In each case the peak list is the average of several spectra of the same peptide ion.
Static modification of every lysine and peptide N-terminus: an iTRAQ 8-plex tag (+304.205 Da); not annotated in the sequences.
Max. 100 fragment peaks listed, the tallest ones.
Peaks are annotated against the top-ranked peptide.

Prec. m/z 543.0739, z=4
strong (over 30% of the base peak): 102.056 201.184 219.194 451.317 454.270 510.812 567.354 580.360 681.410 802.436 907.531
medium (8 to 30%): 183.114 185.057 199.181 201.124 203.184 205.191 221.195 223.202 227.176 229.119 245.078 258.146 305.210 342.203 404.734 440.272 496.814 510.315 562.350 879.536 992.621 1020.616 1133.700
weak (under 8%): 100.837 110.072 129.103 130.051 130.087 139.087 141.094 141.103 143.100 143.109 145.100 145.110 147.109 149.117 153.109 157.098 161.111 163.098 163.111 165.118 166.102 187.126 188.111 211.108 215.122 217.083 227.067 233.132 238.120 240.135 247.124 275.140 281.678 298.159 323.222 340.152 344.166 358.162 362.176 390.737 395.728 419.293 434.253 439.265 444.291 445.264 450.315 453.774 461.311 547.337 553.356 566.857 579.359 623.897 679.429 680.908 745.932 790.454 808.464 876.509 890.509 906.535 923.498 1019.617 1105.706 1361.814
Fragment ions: 451.317 (y1 +K) | 580.360 (y2 +E) | 679.429 (y3 +V) | 923.498 (y5 +DE) | 461.311 (b1 +R) | 808.464 (b4 +PYS) | 404.734 (b4^2+) | 907.531 (b5 +V) | 454.270 (b5^2+) | 1020.616 (b6 +I) | 510.812 (b6^2+) | 1133.700 (b7 +L) | 567.354 (b7^2+) | 623.897 (b8^2+ +L) | 1361.814 (b9 +D) | 681.410 (b9^2+) | 745.932 (b10^2+ +E) | 562.350 (y2-H2O) | 281.678 (y2-H2O^2+) | 790.454 (b4-H2O) | 395.728 (b4-H2O^2+) | 890.509 (b5-NH3) | 445.264 (b5-H2O^2+) | 879.536 (a5) | 992.621 (a6) | 1105.706 (a7) | 199.181 (internal-IL-CO) | 201.124 (internal-LD-CO) | 217.083 (internal-DE-CO) | 227.067 (internal-DE-H2O) | 227.176 (internal-IL) | 229.119 (internal-LD) | 245.078 (internal-DE) | 340.152 (internal-LDE-H2O) | 342.203 (internal-LLD) | 358.162 (internal-LDE) | 102.056 (immonium E) | 305.210 (intact tag)
Top candidate: RPYSVILLDEVEK
Certainty: near certain, 99%
Runners-up: none in contention
Modified residues: only the fixed ones; Chemical formula: C85[13C]14H165N23[15N]2O28; Calculated monoisotopic mass: 2168.2666 Da; Matched intensity: 64%; Bond coverage: 10 of 12; Protein match: Chaperone protein ClpB (clpB, P63284); Location: 669-681; Organism: Escherichia coli; Order not fixed by the main ion series: P2-S4

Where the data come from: Source organism: Escherichia coli. The peptide ions were fragmented by HCD.